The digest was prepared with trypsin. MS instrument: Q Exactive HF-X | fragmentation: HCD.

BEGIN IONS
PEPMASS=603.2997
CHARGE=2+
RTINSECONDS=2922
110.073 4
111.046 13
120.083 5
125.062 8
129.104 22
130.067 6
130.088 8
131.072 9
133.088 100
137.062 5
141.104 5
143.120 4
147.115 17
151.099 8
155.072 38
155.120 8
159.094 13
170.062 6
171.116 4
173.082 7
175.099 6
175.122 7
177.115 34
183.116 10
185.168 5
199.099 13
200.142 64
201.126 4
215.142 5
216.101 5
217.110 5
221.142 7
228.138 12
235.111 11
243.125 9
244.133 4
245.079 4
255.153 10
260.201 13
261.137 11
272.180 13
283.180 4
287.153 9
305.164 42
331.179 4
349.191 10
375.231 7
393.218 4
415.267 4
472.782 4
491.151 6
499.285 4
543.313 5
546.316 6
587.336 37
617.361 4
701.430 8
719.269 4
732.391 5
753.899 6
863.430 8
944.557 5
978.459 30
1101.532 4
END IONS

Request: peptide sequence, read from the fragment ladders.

The neutral mass calculated from the precursor m/z 603.2997 and charge 2+ is 1204.585 Da.

y fragments, read from the C-terminus, starting with one water and one proton (19.018):
y1 147.115: +128.097 = K
y2 260.201: +113.086 = L/I
y3 375.231: +115.030 = D
y5 617.361: +242.130 = a gap that may be E + L/I, or K + N (this step gives no order)
y6 732.391: +115.030 = D
y7 863.430: +131.039 = M
y8 978.459: +115.029 = D
Gap between the last y ion and the whole peptide (MH+): 227.13 = a gap that may be A + R, or L/I + N, or Q + V (this step gives no order)

What the steps support is [gap 227.13]DMD[gap 242.130]DLK; they leave the rest open. Any L could be I.

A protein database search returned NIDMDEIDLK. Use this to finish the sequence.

The gap of 227.13 is NI, calculated 227.127.
The gap of 242.130 is EI, calculated 242.127.
Calculated mass 1204.565 Da; observed 1204.585 Da.

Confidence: confident, 99%
Fragment annotation: 129.104: y1-H2O, 130.088: y1-NH3, 147.115: y1, 200.142: a2, 228.138: b2, 260.201: y2, 375.231: y3, 491.151: internal DMDE, 617.361: y5, 732.391: y6, 863.430: y7, 978.459: y8